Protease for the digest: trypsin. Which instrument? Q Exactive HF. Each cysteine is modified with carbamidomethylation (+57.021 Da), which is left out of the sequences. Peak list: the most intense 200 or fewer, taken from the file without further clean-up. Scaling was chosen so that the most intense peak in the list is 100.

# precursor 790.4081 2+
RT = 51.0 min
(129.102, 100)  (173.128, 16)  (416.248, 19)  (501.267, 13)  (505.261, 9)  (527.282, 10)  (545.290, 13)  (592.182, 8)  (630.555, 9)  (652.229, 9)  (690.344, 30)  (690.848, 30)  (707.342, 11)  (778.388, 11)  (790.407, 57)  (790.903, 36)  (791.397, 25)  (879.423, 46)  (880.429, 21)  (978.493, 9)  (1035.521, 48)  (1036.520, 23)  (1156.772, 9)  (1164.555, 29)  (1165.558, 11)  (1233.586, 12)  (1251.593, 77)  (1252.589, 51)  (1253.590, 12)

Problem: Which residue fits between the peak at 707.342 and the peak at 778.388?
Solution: The gap equals 71.046 and corresponds to alanine (A), which has a residue mass of 71.037.

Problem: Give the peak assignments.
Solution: y4 = 505.261; y6 = 707.342; y7 = 778.388; y8 = 879.423; y9 = 978.493; y10 = 1035.521; y11 = 1164.555; y12 = 1251.593; y13²⁺ = 690.344; b4 = 416.248; b5 = 545.290; y12-H2O = 1233.586; b5-H2O = 527.282; a2 = 173.128; p²⁺ = 790.407; y13²⁺ iso1 = 690.848; p²⁺ iso1 = 790.903; p²⁺ iso2 = 791.397; y8 iso1 = 880.429; y10 iso1 = 1036.520; y11 iso1 = 1165.558; y12 iso1 = 1252.589; y12 iso2 = 1253.590

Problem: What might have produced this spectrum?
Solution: SLKSEGVTATTGWSR
Estimated confidence: 0.99
Competing matches: n/a

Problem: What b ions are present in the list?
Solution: b4 and b5.

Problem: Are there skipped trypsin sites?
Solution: Yes, 1: after K3.

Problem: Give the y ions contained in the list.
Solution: y4, y6, y7, y8, y9, y10, y11, y12 and y13.

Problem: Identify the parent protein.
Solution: Glucose-6-phosphate 1-dehydrogenase (zwf, A0ABN3ZDJ3), residues 131 to 145.